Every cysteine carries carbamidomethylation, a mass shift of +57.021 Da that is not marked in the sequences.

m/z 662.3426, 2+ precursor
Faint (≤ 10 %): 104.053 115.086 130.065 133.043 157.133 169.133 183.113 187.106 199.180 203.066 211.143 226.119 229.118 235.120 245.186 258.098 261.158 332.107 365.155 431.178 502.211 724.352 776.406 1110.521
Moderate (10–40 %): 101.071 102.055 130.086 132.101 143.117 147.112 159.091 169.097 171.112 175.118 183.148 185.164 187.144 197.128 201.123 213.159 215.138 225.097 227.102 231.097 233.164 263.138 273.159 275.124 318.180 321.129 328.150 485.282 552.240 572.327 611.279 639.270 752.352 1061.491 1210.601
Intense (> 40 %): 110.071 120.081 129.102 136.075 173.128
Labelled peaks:
* 132.101 = y1 +L
* 245.186 = y2 +L
* 572.327 = y5 +PET
* 1210.601 = y11
* 201.123 = b2 +IS
* 752.352 = b7
* 183.113 = b2-H2O
* 1061.491 = b10-H2O
* 173.128 = a2
* 328.150 = internal PET
* 332.107 = internal SDE
* 431.178 = internal SDEV
* 102.055 = Imm-E
* 110.071 = Imm-H
Proposed sequence: ISDEVAHPETLL - fair, 70%

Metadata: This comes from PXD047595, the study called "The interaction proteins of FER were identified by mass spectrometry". The analysed material came from Arabidopsis thaliana. Immunoprecipitation-mass spectrometry was used to identify proteins interacting with the receptor-like kinase FERONIA in Arabidopsis, using FER-GFP transgenic plants. A control pull-down was compared with FER-GFP pull-downs at 0 h and 6 h. Proteolysis: trypsin. Instrument: Q Exactive Plus, HCD.